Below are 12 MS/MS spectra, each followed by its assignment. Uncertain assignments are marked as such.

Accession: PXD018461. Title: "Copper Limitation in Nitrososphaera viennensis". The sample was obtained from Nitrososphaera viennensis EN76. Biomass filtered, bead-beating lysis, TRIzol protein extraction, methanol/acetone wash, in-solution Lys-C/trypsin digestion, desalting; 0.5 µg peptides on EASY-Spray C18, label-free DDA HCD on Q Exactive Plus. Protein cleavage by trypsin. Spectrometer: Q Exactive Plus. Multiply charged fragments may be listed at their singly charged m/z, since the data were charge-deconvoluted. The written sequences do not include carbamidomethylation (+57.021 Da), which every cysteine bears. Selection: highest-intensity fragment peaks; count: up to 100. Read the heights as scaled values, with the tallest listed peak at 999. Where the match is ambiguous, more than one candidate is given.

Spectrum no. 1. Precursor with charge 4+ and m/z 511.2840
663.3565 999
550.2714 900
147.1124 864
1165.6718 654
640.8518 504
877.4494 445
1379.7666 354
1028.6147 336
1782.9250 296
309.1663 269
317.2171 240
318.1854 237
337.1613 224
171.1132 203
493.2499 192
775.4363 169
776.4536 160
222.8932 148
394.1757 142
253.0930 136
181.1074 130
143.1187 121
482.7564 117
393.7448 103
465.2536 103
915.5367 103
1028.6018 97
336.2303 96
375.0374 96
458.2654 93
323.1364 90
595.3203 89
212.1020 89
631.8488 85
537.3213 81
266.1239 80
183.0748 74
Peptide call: AGAHGVGIVDHIEDRVVGIK
Match confidence: confident
Next best: none close
Share of listed intensity explained: 82%; Observed mass: 2041.107 Da; Order not fixed by the main ion series: A1-H4, G5-V6, R15-V17
Explained peaks:
ion	m/z
int GI-CO	143.12
y1	147.11
int GI	171.11
int DH	253.09
int GAH	266.12
a4	309.17
y3	317.22
y6²⁺	336.23
b4	337.16
y7²⁺	393.74
y8²⁺	458.27
a6	465.25
b6	493.25
b7	550.27
y11-H2O²⁺	631.85
y11²⁺	640.85
b8	663.36
y14²⁺	775.44
b10	877.45
y9	1028.61
y10	1165.67
y12	1379.77
b18	1782.93

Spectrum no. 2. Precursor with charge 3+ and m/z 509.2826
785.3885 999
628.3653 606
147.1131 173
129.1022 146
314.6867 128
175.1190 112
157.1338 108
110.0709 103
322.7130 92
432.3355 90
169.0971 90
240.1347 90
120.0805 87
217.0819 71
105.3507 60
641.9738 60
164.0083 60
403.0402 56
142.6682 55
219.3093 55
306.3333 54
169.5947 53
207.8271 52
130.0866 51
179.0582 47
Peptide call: NQRLGTDLPAALEK
Match confidence: tentative
Next best: none close
Observed mass: 1524.826 Da
Explained peaks:
ion	m/z
y1-H2O	129.10
y1-NH3	130.09
y1	147.11
int PA	169.10
int TD	217.08
int PAA	240.13
y6²⁺	314.69
y6	628.37
b7	785.39

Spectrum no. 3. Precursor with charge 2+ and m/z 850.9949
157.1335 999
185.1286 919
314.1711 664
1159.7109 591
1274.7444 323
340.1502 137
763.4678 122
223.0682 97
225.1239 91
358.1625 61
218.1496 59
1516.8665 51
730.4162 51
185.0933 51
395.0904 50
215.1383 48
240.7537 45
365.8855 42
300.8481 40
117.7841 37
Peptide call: AIEIDPSLVYVALVAK
Match confidence: fairly confident
Next best: none close
Share of listed intensity explained: 89%; Observed mass: 1699.975 Da; Order not fixed by the main ion series: A1-I2, P6-V9, Y10-V14, A15-K16
Explained peaks:
ion	m/z
a2	157.13
int PS	185.09
b2	185.13
y2	218.15
b3	314.17
int EID-H2O	340.15
int EID	358.16
y7	763.47
y11	1159.71
y12	1274.74
y14	1516.87

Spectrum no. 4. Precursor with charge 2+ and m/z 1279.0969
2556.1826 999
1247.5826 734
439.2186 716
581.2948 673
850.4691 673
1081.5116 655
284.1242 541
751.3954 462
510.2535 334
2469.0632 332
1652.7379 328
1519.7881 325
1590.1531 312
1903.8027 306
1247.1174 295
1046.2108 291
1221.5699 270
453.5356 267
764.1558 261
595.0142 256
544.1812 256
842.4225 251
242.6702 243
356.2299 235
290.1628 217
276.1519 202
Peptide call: DAPLPASM[Oxidation]QAHEEAAGDVGLAAYEK
Match confidence: fairly confident
Next best: none close
Share of listed intensity explained: 37%; Observed mass: 2556.179 Da; Order not fixed by the main ion series: A2-P3, L4-D17, G19-L20, E24-K25
Explained peaks:
ion	m/z
y2	276.15
b3	284.12
y3	439.22
y4	510.25
y5	581.29
y7	751.40
y8	850.47
y24²⁺	1221.57

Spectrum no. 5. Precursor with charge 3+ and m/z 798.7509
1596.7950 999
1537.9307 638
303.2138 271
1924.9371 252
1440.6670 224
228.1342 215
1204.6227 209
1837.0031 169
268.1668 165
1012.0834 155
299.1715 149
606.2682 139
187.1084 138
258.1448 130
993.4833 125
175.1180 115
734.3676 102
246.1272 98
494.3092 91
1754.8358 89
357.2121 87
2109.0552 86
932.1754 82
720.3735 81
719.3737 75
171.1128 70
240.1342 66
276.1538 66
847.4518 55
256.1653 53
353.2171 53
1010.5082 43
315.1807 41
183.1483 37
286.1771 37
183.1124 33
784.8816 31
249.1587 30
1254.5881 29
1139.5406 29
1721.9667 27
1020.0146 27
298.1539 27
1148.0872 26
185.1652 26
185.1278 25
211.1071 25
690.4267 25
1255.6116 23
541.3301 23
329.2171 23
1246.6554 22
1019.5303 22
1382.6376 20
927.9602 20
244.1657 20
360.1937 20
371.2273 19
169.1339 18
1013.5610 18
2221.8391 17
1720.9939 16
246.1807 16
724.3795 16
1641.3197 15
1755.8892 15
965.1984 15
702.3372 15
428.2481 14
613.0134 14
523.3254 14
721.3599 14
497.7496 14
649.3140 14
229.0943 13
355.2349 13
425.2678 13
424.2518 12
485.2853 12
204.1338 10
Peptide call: VSVAIAVWKWDEYIKGSGEEK
Match confidence: confident
Next best: none close
Share of listed intensity explained: 32%; Observed mass: 2393.231 Da; Order not fixed by the main ion series: G16-E19, E20-K21
Explained peaks:
ion	m/z
b2	187.11
int AIA	256.17
y2-H2O	258.14
b3-H2O	268.17
y2	276.15
b3	286.18
a4	329.22
int VAIA	355.23
b4	357.21
int SVAI	371.23
int AVWK	485.29
b6-H2O	523.33
b6	541.33
y6	606.27
y7	734.37
y13²⁺	784.88
y8	847.45
y9-NH3	993.48
y9	1010.51
y17²⁺	1019.53
y10	1139.54
y20²⁺	1148.09
y11	1254.59
y12	1440.67
y14	1754.84
y16	1924.94
y18	2109.06

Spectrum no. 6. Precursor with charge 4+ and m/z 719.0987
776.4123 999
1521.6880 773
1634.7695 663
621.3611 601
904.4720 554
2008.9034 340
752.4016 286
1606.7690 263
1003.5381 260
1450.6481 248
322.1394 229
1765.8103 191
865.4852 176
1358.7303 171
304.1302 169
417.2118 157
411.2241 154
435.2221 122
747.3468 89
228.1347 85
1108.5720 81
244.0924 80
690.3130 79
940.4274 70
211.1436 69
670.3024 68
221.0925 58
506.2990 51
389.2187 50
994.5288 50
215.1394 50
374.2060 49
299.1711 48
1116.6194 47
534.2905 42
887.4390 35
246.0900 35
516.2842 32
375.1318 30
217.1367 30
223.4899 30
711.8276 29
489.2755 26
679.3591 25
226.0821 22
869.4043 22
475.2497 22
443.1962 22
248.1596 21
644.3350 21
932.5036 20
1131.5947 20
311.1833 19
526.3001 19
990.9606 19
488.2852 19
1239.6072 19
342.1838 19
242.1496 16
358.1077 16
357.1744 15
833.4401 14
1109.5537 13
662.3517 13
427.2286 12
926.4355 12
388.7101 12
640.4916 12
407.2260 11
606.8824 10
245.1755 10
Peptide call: MRSENNFRESQAAIMNELMPIYTK
Match confidence: fairly confident
Next best: none close
Share of listed intensity explained: 55%; Observed mass: 2872.366 Da; Order not fixed by the main ion series: M1-Q11, P20-I21, T23-K24
Explained peaks:
ion	m/z
int PI	211.14
int EN-H2O	226.08
int EN	244.09
int MN	246.09
y2	248.16
y5²⁺	311.18
int LMP	342.18
b3-H2O	357.17
int PIY	374.21
int MNE	375.13
y3	411.22
y4-H2O	506.30
y5	621.36
b17³⁺	670.30
b11²⁺	690.31
y6	752.40
y7	865.49
b16²⁺	940.43
y8	994.53
y9	1108.57
y10	1239.61
b12	1450.65
b13	1521.69
a14	1606.77
b14	1634.77
b15	1765.81
b17	2008.90

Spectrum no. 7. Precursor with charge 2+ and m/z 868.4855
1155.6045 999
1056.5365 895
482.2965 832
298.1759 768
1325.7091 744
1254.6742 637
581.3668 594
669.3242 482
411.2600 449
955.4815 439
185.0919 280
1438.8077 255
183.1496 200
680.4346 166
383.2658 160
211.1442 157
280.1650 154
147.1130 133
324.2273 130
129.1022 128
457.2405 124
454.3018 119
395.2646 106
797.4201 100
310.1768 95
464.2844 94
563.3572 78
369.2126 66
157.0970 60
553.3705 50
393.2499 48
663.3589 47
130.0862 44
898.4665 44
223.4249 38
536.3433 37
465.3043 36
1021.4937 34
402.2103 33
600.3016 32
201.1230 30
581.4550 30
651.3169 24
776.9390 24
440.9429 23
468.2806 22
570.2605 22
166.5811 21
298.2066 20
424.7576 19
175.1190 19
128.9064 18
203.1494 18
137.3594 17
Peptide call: SPILAVVTGTKPDFYK
Match confidence: confident
Next best: none close
Share of listed intensity explained: 92%; Observed mass: 1734.956 Da; Order not fixed by the main ion series: S1-P2, P12-D13
Explained peaks:
ion	m/z
y1-H2O	129.10
y1-NH3	130.09
y1	147.11
a2	157.10
int PI-CO	183.15
b2	185.09
int VT	201.12
int PI	211.14
b3-H2O	280.17
b3	298.18
y2	310.18
int PIL	324.23
a4	383.27
b4-H2O	393.25
int PILA	395.26
b4	411.26
a5	454.30
y3	457.24
b5-H2O	464.28
b5	482.30
a6	553.37
b6-H2O	563.36
b6	581.37
y5-H2O	651.32
y12²⁺	663.36
y5	669.32
b7	680.43
y6	797.42
y7	898.47
y8	955.48
y9	1056.54
y10	1155.60
y11	1254.67
y12	1325.71

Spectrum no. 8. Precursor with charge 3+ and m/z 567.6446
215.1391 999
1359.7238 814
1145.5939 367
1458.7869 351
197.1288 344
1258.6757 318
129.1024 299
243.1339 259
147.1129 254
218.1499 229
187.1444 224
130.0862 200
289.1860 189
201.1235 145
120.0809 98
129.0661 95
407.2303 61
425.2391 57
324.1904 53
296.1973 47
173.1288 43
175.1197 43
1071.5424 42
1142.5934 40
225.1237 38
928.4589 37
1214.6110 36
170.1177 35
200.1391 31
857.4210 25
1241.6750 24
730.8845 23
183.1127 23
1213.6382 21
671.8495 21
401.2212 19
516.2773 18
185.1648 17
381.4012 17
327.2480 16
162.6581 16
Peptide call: EIVTINADRSALEAAK
Match confidence: confident
Next best: none close
Share of listed intensity explained: 78%; Observed mass: 1699.912 Da; Order not fixed by the main ion series: E1-I2, A7-E13
Explained peaks:
ion	m/z
y1-H2O	129.10
y1-NH3	130.09
y1	147.11
y2-H2O	200.14
y2-NH3	201.12
a2	215.14
y2	218.15
b2-H2O	225.12
b2	243.13
y3	289.19
b3-H2O	324.19
b4-H2O	425.24
y10²⁺	516.28
y13-NH3²⁺	671.85
y11	1145.59
y12	1258.68
y13	1359.72
y14	1458.79

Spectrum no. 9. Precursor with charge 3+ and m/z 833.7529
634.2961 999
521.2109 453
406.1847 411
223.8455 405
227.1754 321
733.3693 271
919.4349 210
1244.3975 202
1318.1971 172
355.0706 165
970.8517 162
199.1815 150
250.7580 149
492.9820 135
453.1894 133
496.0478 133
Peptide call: ILLNFSGITDLYTEDAVLDACR
Match confidence: fairly confident
Next best: none close
Share of listed intensity explained: 63%; Observed mass: 2498.237 Da; Order not fixed by the main ion series: L3-E14, D15-A16, A20-R22
Explained peaks:
ion	m/z
a2	199.18
b2	227.18
y3	406.18
y4	521.21
y5	634.30
y6	733.37
y8	919.43

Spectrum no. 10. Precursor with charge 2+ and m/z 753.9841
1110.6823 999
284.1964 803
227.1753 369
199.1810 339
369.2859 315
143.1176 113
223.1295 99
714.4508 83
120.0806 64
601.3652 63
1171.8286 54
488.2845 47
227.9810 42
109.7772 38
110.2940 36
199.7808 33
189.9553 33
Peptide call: LLGIPSIVLLNQVK
Match confidence: fairly confident
Next best: none close
Share of listed intensity explained: 77%; Observed mass: 1505.954 Da; Order not fixed by the main ion series: P5-V8, N11-K14
Explained peaks:
ion	m/z
a2	199.18
b2	227.18
b3	284.20
y4	488.28
y5	601.37
y6	714.45
y10	1110.68

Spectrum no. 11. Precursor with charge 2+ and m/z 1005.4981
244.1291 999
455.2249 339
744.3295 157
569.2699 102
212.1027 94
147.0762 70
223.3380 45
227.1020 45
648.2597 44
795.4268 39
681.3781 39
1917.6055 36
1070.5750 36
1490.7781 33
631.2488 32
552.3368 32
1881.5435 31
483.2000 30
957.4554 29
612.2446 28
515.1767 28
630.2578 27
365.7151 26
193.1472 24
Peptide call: ANTTMEIPVLLEENPNPQ
Match confidence: fairly confident
Next best: none close
Share of listed intensity explained: 86%; Observed mass: 2008.982 Da; Order not fixed by the main ion series: A1-E6, I7-V9, L11-E13, P15-N16
Explained peaks:
ion	m/z
y1	147.08
int NP	212.10
y2-NH3	227.10
y2	244.13
y4	455.22
int PVLLE	552.34
y5	569.27
b6-H2O	630.26
b6-NH3	631.25
b6	648.26
int PVLLEE	681.38
b7-NH3	744.33
b9	957.46
b10	1070.58

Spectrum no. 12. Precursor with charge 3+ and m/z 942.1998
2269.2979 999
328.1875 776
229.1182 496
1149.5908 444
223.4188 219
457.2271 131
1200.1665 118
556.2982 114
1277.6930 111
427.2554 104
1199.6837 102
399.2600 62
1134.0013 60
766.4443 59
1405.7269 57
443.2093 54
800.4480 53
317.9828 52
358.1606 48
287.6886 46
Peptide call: LDVVEPLAVKEQIIKSATEAASMILR
Match confidence: fairly confident
Next best: none close
Share of listed intensity explained: 80%; Observed mass: 2823.578 Da; Order not fixed by the main ion series: L1-D2, P6-L7, A8-I14, S16-R26
Explained peaks:
ion	m/z
b2	229.12
b3	328.19
a4	399.26
b4	427.26
b5	556.30
b7	766.44
y11	1149.59
y22²⁺	1199.68
y12	1277.69
y21	2269.30